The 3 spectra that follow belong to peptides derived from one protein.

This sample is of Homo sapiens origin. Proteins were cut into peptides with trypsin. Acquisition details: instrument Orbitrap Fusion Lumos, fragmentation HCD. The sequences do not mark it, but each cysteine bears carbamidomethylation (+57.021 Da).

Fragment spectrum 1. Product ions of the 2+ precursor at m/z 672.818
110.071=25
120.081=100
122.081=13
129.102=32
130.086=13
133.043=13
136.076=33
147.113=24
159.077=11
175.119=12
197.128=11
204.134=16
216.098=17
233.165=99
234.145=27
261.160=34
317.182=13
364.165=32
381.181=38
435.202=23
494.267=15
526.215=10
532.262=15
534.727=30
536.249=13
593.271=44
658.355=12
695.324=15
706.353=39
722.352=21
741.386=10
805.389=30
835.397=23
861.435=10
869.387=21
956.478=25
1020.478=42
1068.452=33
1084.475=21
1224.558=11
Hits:
- IFSQM(ox)NNIM(ox)SK [99%]
Labelled peaks:
imm F: 120.081
y1-H2O: 129.102
y1-NH3: 130.086
y1: 147.113
internal-SQ: 216.098
a2: 233.165
y2: 234.145
b2: 261.160
y3-CH4SO: 317.182
y3: 381.181
y4: 494.267
y6-CH4SO: 658.355
y6: 722.352
y7-CH4SO: 805.389
y7: 869.387
y9-CH4SO: 1020.478
y9: 1084.475

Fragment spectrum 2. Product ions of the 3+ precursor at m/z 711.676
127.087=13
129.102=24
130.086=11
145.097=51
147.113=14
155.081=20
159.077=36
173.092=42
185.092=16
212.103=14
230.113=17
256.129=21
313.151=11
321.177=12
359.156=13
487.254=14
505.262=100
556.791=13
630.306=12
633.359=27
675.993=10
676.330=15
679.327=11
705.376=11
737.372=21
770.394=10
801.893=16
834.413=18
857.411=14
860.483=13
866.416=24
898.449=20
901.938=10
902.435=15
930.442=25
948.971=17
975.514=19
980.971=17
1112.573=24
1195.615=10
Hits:
- ATTGAEETLM(ox)HDQVKPSSSK [99%]
Labelled peaks:
y1-H2O: 129.102
y1-NH3: 130.086
a2: 145.097
y1: 147.113
b2-H2O: 155.081
internal-TG: 159.077
b2: 173.092
internal-PS: 185.092
internal-TGA-H2O: 212.103
internal-TGA: 230.113
b3-H2O: 256.129
b4-H2O: 313.151
y3: 321.177
internal-TGAE: 359.156
y5-H2O: 487.254
y5: 505.262
y10^2: 556.791
y11^2: 630.306
y6: 633.359
y13-CH4SO^2: 705.376
y13^2: 737.372
y14^2: 801.893
y15-CH4SO^2: 834.413
y15-H2O^2: 857.411
y8: 860.483
y15^2: 866.416
y17-CH4SO^2: 898.449
y16^2: 901.938
y16^2 M+1: 902.435
y17^2: 930.442
y18-CH4SO^2: 948.971
y9: 975.514
y18^2: 980.971
y10: 1112.573
y11-CH4SO: 1195.615

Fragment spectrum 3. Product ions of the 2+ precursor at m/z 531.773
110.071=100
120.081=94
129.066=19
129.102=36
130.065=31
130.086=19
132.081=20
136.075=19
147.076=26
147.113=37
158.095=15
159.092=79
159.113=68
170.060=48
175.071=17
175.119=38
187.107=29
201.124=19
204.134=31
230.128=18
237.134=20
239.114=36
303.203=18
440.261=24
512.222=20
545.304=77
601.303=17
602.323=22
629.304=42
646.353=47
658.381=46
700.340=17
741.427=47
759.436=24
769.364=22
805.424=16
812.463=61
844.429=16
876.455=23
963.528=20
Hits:
- WAM(ox)LEQIR [99%]
Labelled peaks:
y1-NH3: 158.095
imm W: 159.092
y1: 175.119
a2: 230.128
y4: 545.304
y5: 658.381
y6-CH4SO: 741.427
y6: 805.424
y7-CH4SO: 812.463
y7: 876.455
Probably mixed in: HTFSGVASVESSSGEAFHVGK [z=4] - y1 147.113, y2 204.134, b2 239.114, y3 303.203, y4 440.261, b6 629.304, b7 700.340, y8 844.429

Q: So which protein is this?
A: Dual E2 ubiquitin-conjugating enzyme/E3 ubiquitin-protein ligase BIRC6 (BIRC6, Q9NR09).